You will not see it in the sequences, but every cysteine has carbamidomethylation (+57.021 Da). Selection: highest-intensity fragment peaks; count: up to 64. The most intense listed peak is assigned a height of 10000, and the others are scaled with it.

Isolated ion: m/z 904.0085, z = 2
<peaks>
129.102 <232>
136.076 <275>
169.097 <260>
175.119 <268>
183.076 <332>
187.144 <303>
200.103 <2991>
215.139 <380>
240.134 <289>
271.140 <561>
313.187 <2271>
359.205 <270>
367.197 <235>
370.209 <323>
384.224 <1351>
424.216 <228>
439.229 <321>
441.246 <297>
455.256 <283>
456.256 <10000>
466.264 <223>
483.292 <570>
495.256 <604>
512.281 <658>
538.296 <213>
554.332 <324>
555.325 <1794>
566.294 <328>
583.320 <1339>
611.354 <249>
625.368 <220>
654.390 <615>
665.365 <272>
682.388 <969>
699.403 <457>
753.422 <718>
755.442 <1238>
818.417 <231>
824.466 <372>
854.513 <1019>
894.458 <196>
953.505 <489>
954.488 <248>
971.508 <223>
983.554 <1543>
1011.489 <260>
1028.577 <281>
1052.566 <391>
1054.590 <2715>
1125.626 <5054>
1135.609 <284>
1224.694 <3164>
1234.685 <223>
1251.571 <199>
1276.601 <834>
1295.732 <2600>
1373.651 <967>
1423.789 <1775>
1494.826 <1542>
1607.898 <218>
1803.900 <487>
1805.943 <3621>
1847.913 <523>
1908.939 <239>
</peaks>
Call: AQIAQAVAAEVTVVPPSR (confidence 99%)
Modified residues: none
Calculated monoisotopic mass: 1805.9999 Da
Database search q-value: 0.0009
Precursor neutral mass: 1806.002 Da
Explained peaks:
<peaks>
129.102 <232> ?
136.076 <275> ?
169.097 <260> ?
175.119 <268> y(1)
183.076 <332> b(2)-17
187.144 <303> ?
200.103 <2991> b(2)
215.139 <380> ?
240.134 <289> ?
271.140 <561> internal AQA
313.187 <2271> b(3)
359.205 <270> y(3)
367.197 <235> b(4)-17
370.209 <323> internal AQAV
384.224 <1351> b(4)
424.216 <228> ?
439.229 <321> y(4)-17
441.246 <297> internal QIAQ
455.256 <283> ?
456.256 <10000> y(4)
466.264 <223> ?
483.292 <570> ?
495.256 <604> b(5)-17
512.281 <658> b(5)
538.296 <213> y(5)-17
554.332 <324> ?
555.325 <1794> y(5)
566.294 <328> b(6)-17
583.320 <1339> b(6)
611.354 <249> ?
625.368 <220> ?
654.390 <615> y(6)
665.365 <272> b(7)-17
682.388 <969> b(7)
699.403 <457> ?
753.422 <718> b(8)
755.442 <1238> y(7)
818.417 <231> ?
824.466 <372> b(9)
854.513 <1019> y(8)
894.458 <196> ?
953.505 <489> b(10)
954.488 <248> ?
971.508 <223> ?
983.554 <1543> y(9)
1011.489 <260> ?
1028.577 <281> ?
1052.566 <391> b(11)
1054.590 <2715> y(10)
1125.626 <5054> y(11)
1135.609 <284> b(12)-18
1224.694 <3164> y(12)
1234.685 <223> b(13)-18
1251.571 <199> ?
1276.601 <834> ?
1295.732 <2600> y(13)
1373.651 <967> ?
1423.789 <1775> y(14)
1494.826 <1542> y(15)
1607.898 <218> y(16)
1803.900 <487> ?
1805.943 <3621> ?
1847.913 <523> ?
1908.939 <239> ?
</peaks>

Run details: Sample origin: Arabidopsis thaliana. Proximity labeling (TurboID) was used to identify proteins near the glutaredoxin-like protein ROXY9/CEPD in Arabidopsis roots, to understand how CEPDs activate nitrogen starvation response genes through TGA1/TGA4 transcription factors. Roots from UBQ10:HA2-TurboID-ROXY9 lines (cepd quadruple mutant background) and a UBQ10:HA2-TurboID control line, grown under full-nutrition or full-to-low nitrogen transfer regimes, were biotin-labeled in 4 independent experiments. Recorded for this sample: strain: Col-0; material: root; treatment: biotin 150 µM, 1 h; extract: streptavidin pull-down of biotinylated proteins. Enzymatic digestion was performed using trypsin. Instrument = Q Exactive HF. Fragment m/z values are singly charged equivalents where a charge could be assigned, and as recorded otherwise.